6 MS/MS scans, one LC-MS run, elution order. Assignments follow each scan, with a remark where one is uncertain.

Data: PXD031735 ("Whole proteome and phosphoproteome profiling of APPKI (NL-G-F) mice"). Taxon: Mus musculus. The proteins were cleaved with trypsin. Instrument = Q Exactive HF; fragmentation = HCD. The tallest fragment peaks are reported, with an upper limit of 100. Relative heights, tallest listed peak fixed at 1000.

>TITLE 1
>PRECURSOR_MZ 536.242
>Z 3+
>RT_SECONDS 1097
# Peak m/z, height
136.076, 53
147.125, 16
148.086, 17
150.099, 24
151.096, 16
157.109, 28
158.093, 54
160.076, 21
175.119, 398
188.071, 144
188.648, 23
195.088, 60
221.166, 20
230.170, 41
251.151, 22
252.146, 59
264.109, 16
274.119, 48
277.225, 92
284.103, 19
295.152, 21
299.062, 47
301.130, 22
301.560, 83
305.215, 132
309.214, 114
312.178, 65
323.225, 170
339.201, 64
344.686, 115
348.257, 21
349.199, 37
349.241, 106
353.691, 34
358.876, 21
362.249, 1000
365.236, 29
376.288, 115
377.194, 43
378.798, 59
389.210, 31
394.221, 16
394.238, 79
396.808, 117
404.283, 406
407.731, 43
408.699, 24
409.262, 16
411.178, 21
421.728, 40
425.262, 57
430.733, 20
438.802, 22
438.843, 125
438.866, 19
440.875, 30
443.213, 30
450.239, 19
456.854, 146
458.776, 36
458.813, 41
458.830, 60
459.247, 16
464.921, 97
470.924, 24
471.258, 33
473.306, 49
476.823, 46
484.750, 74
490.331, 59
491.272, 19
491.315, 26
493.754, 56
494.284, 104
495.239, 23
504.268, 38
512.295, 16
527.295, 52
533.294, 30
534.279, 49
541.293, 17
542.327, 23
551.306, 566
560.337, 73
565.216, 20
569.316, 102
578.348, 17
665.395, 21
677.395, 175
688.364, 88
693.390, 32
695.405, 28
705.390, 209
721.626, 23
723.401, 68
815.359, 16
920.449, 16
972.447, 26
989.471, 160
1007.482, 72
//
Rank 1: [+304.2071]-VSS[+79.9663]YHGS[+79.9663]LHR
ID confidence: 95%
Close rivals: n/a
Order not fixed by the main ion series: S3-S7
Labelled peaks: 175.119 = y(1), 312.178 = y(2), 425.262 = y(3), 404.283 = b(1), 491.315 = b(2), 157.109 = y(1)-H2O, 158.093 = y(1)-NH3, 295.152 = y(2)-NH3, 494.284 = y(4)-H3PO4, 551.306 = y(5)-H3PO4, 688.364 = y(6)-H3PO4, 344.686 = y(6)-H3PO4^2, 473.306 = b(2)-H2O, 560.337 = b(3)-H3PO4, 723.401 = b(4)-H3PO4, 430.733 = b(5)-H3PO4^2, 459.247 = b(6)-H3PO4^2, 376.288 = a(1), 136.076 = imm(Y), 305.215 = cleaved tag

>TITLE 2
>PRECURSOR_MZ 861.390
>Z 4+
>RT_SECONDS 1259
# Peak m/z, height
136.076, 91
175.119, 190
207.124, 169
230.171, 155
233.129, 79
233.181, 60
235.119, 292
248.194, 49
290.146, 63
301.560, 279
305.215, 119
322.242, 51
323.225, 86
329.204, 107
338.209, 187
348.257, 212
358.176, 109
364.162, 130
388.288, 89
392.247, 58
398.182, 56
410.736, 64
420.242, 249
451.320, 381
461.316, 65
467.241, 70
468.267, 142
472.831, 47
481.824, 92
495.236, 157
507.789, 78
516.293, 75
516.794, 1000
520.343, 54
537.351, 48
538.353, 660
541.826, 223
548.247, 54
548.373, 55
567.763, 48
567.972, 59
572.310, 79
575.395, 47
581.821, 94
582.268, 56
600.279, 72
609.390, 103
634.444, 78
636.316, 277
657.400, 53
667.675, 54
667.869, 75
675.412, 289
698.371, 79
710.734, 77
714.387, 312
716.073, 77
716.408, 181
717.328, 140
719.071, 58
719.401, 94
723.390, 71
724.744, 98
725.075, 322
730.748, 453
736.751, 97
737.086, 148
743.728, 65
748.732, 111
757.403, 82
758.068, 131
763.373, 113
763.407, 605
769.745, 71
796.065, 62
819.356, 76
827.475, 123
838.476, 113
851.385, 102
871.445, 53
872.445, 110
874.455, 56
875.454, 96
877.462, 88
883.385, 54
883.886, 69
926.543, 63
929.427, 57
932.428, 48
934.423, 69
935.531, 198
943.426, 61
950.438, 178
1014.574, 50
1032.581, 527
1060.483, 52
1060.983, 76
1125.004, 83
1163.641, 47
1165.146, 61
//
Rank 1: [+304.2071]-DTDSTGS[+79.9663]PDRDGM[+15.9949]QPSPHEPPYHSK[+304.2071]
ID confidence: 55%
Close rivals: [+304.2071]-DTDS[+79.9663]TGSPDRDGM[+15.9949]QPSPHEPPYHSK[+304.2071] (20%); [+304.2071]-DTDST[+79.9663]GSPDRDGM[+15.9949]QPSPHEPPYHSK[+304.2071] (10%)
Positional isomers that this scan does not fully resolve.
Labelled peaks for the leading candidate: 451.320 = y(1), 538.353 = y(2), 675.412 = y(3), 338.209 = y(3)^2, 838.476 = y(4), 935.531 = y(5), 468.267 = y(5)^2, 1032.581 = y(6), 516.794 = y(6)^2, 698.371 = y(9)^2, 420.242 = b(1), 636.316 = b(3), 520.343 = y(2)-H2O, 657.400 = y(3)-H2O, 329.204 = y(3)-H2O^2, 410.736 = y(4)-H2O^2, 1014.574 = y(6)-H2O, 507.789 = y(6)-H2O^2, 572.310 = y(7)-H2O^2, 950.438 = b(7)-H3PO4, 717.328 = b(11)-H3PO4^2, 819.356 = b(13)-H3PO4^2, 883.385 = b(14)-H3PO4^2, 392.247 = a(1), 358.176 = internal-PPY, 364.162 = internal-PHE, 398.182 = internal-PYH, 495.236 = internal-PPYH, 548.247 = internal-PSPHE, 582.268 = internal-PPYHS, 136.076 = imm(Y), 305.215 = cleaved tag, 883.886 = b(14)-H3PO4^2 isotope

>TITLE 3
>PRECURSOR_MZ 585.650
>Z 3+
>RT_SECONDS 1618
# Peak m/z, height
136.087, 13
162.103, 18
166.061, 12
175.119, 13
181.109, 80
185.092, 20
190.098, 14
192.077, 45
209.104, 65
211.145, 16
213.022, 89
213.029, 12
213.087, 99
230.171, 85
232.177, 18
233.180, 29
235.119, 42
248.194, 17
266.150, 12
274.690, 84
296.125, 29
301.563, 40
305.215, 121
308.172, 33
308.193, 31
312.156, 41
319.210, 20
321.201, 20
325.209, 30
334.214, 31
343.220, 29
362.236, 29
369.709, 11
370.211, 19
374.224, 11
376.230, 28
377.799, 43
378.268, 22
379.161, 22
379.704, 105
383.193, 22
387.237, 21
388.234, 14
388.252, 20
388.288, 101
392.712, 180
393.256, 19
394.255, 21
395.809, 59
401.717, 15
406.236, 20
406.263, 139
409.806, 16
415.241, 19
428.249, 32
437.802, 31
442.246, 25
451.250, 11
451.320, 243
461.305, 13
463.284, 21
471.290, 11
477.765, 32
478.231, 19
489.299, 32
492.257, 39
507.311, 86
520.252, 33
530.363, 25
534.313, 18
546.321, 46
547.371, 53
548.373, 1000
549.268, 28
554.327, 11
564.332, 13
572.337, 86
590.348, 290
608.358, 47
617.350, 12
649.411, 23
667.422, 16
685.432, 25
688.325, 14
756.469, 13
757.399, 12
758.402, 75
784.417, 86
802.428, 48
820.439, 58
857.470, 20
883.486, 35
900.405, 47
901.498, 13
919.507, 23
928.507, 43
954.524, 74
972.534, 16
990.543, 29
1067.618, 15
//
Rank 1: [+304.2071]-TTT[+79.9663]PDVAHPK[+304.2071]
ID confidence: 98%
Close rivals: n/a
Order not fixed by the main ion series: P4-D5
Labelled peaks: 451.320 = y(1), 548.373 = y(2), 274.690 = y(2)^2, 685.432 = y(3), 343.220 = y(3)^2, 756.469 = y(4), 1067.618 = y(7), 534.313 = y(7)^2, 406.263 = b(1), 507.311 = b(2), 688.325 = b(3), 900.405 = b(5), 530.363 = y(2)-H2O, 667.422 = y(3)-H2O, 489.299 = b(2)-H2O, 590.348 = b(3)-H3PO4, 802.428 = b(5)-H3PO4, 901.498 = b(6)-H3PO4, 972.534 = b(7)-H3PO4, 378.268 = a(1), 181.109 = internal-AH-CO, 185.092 = internal-PD-CO, 209.104 = internal-AH, 213.087 = internal-PD, 235.119 = internal-HP, 308.172 = internal-VAH, 312.156 = internal-PDV, 383.193 = internal-PDVA, 520.252 = internal-PDVAH, 305.215 = cleaved tag

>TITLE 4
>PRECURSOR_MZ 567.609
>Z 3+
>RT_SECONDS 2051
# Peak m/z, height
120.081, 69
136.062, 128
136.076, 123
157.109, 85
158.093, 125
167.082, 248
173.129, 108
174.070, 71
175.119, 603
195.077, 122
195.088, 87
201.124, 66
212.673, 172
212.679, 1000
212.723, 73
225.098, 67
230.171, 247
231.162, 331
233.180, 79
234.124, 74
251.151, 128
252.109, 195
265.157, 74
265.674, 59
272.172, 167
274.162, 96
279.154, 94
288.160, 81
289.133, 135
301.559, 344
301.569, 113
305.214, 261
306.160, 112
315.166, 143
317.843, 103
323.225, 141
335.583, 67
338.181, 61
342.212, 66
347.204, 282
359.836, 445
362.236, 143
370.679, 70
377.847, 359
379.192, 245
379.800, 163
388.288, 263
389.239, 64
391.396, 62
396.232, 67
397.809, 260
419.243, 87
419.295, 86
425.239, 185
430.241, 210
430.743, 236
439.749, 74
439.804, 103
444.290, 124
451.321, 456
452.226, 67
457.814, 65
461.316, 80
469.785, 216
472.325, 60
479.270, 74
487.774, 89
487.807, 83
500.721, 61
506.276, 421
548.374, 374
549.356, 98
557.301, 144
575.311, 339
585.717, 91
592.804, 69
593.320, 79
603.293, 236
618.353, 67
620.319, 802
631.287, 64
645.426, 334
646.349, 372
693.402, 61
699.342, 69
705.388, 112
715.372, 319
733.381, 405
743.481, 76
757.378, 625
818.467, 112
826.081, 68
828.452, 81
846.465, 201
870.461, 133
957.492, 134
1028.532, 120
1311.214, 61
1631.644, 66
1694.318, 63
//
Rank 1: [+304.2071]-GGSS[+79.9663]ASLHNSLMR
ID confidence: 65%
Close rivals: [+304.2071]-GGS[+79.9663]SASLHNSLMR (30%)
Positional isomers that this scan does not fully resolve.
Labelled peaks for the leading candidate: 175.119 = y(1), 306.160 = y(2), 419.243 = y(3), 506.276 = y(4), 620.319 = y(5), 757.378 = y(6), 379.192 = y(6)^2, 870.461 = y(7), 957.492 = y(8), 1028.532 = y(9), 362.236 = b(1), 157.109 = y(1)-H2O, 158.093 = y(1)-NH3, 289.133 = y(2)-NH3, 603.293 = y(5)-NH3, 370.679 = y(6)-NH3^2, 575.311 = b(4)-H3PO4, 646.349 = b(5)-H3PO4, 733.381 = b(6)-H3PO4, 846.465 = b(7)-H3PO4, 592.804 = b(10)-H3PO4^2, 315.166 = internal-NSL, 338.181 = internal-SLH, 452.226 = internal-SLHN, 305.214 = cleaved tag

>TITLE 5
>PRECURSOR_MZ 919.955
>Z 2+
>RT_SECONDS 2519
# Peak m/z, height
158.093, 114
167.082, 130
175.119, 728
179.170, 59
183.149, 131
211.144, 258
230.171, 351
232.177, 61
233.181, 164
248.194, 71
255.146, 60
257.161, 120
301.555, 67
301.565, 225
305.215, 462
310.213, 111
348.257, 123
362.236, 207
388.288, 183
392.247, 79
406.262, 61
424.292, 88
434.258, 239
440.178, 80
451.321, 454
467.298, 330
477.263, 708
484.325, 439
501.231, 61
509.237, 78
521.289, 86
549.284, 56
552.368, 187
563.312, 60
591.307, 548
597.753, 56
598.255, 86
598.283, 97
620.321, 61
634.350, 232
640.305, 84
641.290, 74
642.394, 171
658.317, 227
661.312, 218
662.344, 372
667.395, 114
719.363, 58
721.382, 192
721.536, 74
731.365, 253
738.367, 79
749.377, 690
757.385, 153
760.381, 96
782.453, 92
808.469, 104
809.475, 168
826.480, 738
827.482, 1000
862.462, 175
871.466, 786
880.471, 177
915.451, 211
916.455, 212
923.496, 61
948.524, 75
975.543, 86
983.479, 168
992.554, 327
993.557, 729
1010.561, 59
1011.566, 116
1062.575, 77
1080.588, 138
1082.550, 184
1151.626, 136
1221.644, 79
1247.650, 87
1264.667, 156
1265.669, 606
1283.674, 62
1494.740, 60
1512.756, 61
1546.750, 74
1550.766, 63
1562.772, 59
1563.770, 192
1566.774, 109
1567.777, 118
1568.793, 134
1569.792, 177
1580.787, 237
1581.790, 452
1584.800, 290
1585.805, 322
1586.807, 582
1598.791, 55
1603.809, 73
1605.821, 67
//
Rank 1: [+304.2071]-GDNASPS[+79.9663]PSGTPLVR
ID confidence: 98%
Close rivals: n/a
Order not fixed by the main ion series: P6-S7, P8-S9, G10-T11, P12-V14
Labelled peaks: 175.119 = y(1), 484.325 = y(4), 642.394 = y(6), 826.480 = y(8), 362.236 = b(1), 477.263 = b(2), 591.307 = b(3), 662.344 = b(4), 749.377 = b(5), 158.093 = y(1)-NH3, 257.161 = y(2)-NH3, 467.298 = y(4)-NH3, 808.469 = y(8)-H2O, 992.554 = y(10)-H3PO4, 1264.667 = y(13)-H3PO4, 731.365 = b(5)-H2O, 915.451 = b(7)-H3PO4, 563.312 = a(3), 634.350 = a(4), 721.382 = a(5), 310.213 = internal-PLV, 305.215 = cleaved tag, 916.455 = b(7)-H3PO4 isotope

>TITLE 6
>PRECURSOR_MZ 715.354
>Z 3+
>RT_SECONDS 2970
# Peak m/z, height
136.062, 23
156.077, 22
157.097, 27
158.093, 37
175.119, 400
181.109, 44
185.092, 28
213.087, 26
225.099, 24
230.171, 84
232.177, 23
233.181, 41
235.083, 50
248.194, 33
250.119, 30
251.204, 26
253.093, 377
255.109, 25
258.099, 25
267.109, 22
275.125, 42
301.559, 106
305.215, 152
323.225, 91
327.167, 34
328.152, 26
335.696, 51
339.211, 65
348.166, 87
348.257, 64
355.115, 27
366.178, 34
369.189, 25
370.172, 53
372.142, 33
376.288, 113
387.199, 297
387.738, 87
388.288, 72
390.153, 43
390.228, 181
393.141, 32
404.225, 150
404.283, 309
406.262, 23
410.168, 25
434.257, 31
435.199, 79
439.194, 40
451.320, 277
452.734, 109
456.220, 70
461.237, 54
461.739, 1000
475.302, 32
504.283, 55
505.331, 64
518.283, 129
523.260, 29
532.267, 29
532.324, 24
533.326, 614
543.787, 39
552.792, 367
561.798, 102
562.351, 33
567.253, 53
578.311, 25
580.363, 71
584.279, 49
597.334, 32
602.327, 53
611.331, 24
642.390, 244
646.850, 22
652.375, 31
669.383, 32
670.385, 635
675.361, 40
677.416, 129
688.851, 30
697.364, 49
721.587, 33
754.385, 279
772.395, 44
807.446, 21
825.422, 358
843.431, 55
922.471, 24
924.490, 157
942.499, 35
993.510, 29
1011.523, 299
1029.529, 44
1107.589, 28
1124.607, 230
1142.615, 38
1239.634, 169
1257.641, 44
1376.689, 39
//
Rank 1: [+304.2071]-VEHHDLSVAGLQS[+79.9663]PDR
ID confidence: 99%
Close rivals: n/a
Order not fixed by the main ion series: L11-S13, P14-D15
Labelled peaks: 175.119 = y(1), 387.199 = y(3), 404.283 = b(1), 533.326 = b(2), 670.385 = b(3), 335.696 = b(3)^2, 807.446 = b(4), 404.225 = b(4)^2, 922.471 = b(5), 461.739 = b(5)^2, 518.283 = b(6)^2, 561.798 = b(7)^2, 611.331 = b(8)^2, 646.850 = b(9)^2, 675.361 = b(10)^2, 158.093 = y(1)-NH3, 369.189 = y(3)-H2O, 370.172 = y(3)-NH3, 456.220 = y(4)-H3PO4, 584.279 = y(5)-H3PO4, 697.364 = y(6)-H3PO4, 754.385 = y(7)-H3PO4, 825.422 = y(8)-H3PO4, 924.490 = y(9)-H3PO4, 1011.523 = y(10)-H3PO4, 1124.607 = y(11)-H3PO4, 1239.634 = y(12)-H3PO4, 1376.689 = y(13)-H3PO4, 688.851 = y(13)-H3PO4^2, 652.375 = b(3)-H2O, 452.734 = b(5)-H2O^2, 552.792 = b(7)-H2O^2, 602.327 = b(8)-H2O^2, 376.288 = a(1), 505.331 = a(2), 642.390 = a(3), 185.092 = internal-PD-CO, 213.087 = internal-PD, 225.099 = internal-HD-CO, 253.093 = internal-HD, 267.109 = internal-EH, 275.125 = internal-HH, 366.178 = internal-HDL, 390.153 = internal-HHD, 305.215 = cleaved tag